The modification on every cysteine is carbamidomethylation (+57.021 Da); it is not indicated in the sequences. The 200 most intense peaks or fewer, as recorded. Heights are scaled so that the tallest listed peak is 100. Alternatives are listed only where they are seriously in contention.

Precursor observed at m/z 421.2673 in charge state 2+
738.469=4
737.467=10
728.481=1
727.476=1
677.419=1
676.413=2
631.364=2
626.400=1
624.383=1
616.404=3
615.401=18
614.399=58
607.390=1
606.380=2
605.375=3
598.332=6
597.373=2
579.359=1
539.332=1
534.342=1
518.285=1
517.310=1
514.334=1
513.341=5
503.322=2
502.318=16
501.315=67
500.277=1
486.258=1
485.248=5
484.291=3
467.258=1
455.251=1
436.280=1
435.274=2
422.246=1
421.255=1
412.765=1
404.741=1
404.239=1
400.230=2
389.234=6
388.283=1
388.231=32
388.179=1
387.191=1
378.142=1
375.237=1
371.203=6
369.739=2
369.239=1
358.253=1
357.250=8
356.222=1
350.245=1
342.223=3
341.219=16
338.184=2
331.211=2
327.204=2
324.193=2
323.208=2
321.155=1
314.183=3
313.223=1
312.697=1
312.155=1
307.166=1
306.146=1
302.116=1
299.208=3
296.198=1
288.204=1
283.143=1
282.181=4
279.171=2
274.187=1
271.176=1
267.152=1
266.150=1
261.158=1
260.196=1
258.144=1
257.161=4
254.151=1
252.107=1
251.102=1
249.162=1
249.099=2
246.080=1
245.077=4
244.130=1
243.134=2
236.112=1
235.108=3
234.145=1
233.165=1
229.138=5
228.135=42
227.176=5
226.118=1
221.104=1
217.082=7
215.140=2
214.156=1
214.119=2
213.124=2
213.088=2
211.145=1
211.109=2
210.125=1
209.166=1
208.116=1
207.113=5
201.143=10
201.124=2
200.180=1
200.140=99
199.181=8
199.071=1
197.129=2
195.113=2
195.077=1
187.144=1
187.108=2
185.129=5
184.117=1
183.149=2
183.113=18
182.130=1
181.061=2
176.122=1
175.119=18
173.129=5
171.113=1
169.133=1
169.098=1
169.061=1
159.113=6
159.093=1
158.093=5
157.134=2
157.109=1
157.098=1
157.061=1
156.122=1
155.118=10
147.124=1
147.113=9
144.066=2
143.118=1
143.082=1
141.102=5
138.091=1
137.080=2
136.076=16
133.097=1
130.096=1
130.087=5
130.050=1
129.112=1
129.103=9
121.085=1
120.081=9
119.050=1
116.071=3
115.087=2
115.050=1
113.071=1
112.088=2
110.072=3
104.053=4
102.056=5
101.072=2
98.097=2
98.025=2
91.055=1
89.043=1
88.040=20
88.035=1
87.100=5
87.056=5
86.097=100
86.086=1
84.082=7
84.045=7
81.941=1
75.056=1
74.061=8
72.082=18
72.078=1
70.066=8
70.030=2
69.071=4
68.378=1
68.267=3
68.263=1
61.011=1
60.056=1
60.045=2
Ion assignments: 86.097 Imm-L/I | 200.140 a2 | 501.315 y5 | 614.399 y6 | 228.135 b2 | 388.231 y4 | 615.401 y6 13C | 175.119 y1 | 72.082 Imm-V | 502.318 y5 13C | 341.219 b3 | 201.143 a2 13C | 129.103 int GV-CO | 199.181 int LI-CO | 389.234 y4 13C | 371.203 y4-NH3 | 87.056 a1 | 158.093 y1-NH3 | 229.138 b2 13C | 87.100 Imm-L/I 13C | 227.176 int LI | 257.161 y2-NH3 | 484.291 y5-NH3 | 314.183 y3-NH3 | 616.404 y6 13C2 | 342.223 b3 13C | 331.211 y3 | 214.119 int GGV | 112.088 Imm-R-NH3 | 503.322 y5 13C2 | 324.193 b3-NH3 | 597.373 y6-NH3 | 327.204 int LGGV | 211.109 b2-NH3 | 323.208 b3-H2O | 176.122 y1 13C | 157.098 int GV | 157.109 y1-H2O | 171.113 int LG | 143.118 int LG-CO | 129.112 Imm-R | 115.050 int GG | 274.187 y2 | 313.223 a3 | 210.125 b2-H2O
Putative IDs:
- NLILGGVR (99%)
Calculated mass: 840.5181 Da
Probably mixed in: YAAVFIR, 2+, precursor 420.24. Ions: 235.108 b2 | 288.204 y2 | 306.146 b3 | 435.274 y3 | 534.342 y4 | 605.375 y5 | 676.413 y6

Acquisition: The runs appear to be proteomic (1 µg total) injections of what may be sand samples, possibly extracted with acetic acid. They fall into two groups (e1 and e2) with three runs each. The proteins underwent trypsin digestion. Note that fragmentation was by HCD.